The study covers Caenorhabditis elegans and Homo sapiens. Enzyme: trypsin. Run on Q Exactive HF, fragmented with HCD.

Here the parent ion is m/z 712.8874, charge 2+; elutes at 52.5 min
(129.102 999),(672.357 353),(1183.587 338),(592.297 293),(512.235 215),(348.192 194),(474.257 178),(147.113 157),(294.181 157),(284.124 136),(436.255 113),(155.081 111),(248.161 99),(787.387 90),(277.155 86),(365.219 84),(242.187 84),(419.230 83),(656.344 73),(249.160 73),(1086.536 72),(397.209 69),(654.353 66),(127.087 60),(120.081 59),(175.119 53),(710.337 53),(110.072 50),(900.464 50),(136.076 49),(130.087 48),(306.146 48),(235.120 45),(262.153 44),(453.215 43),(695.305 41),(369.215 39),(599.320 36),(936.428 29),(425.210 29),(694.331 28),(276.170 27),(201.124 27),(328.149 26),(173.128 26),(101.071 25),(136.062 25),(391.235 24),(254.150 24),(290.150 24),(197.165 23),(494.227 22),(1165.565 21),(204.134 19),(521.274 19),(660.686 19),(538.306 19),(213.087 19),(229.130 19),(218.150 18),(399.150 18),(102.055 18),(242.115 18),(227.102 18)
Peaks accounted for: 147.113 y1+ | 248.161 y2+ | 474.257 y4+ | 672.357 y6+ | 787.387 y7+ | 900.464 y8+ | 1086.536 y10+ | 1183.587 y11+ | 592.297 y11++ | 656.344 y12++ | 242.187 b2+ | 129.102 y1-H2O+ | 130.087 y1-NH3+ | 654.353 y6-H2O+ | 1165.565 y11-H2O+ | 284.124 internal-PGE | 328.149 internal-TPE | 397.209 internal-PGEI | 512.235 internal-PGEID | 102.055 imm E
Peptide call: LKPGEIDPTPETK
Confidence: 99%
Elemental formula: C63H105N15O22 | Theoretical neutral mass: 1423.7559 Da | Species: Caenorhabditis elegans | Order taken from the database: G4-E5, P8-T9, P10-E11